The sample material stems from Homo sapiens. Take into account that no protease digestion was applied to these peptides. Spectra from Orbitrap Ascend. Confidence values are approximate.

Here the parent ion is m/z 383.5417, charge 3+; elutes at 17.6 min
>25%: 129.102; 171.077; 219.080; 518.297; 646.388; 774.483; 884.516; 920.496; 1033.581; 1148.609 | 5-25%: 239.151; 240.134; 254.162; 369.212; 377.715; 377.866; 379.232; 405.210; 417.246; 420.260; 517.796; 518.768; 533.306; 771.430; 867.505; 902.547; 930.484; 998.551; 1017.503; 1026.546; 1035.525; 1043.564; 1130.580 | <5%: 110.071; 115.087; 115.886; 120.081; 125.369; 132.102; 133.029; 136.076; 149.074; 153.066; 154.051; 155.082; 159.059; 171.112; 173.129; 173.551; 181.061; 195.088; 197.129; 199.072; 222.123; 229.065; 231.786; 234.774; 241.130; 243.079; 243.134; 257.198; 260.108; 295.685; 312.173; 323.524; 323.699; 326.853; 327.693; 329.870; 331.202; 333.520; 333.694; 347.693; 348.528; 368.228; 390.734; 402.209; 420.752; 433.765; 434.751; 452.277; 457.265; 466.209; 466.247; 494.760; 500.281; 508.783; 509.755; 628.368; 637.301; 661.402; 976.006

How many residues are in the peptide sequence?
It has 9 residues.

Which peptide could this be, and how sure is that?
* DMQKKTREL (99%)

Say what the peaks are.
1033.581 is y8, 1148.609 is prec, 518.297 is y4, 646.388 is y5, 774.483 is y6, 219.080 is a2, 902.547 is y7, 1017.503 is b8, 417.246 is y3, 377.866 is prec-NH3^3+, 379.232 is y6-NH3^2+, 323.699 is y5^2+, 500.281 is y4-H2O, 243.134 is y2-H2O, 508.783 is y8-NH3^2+, 260.108 is internal-MQ, 132.102 is y1, 229.065 is b2-H2O, 257.198 is internal-KK

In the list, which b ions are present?
b8.

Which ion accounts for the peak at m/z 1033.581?
m/z 1033.581 is identified as y8, representing the last 8 residues (MQKKTREL), charge 1+.

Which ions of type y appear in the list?
y1, y3, y4, y5, y6, y7 and y8.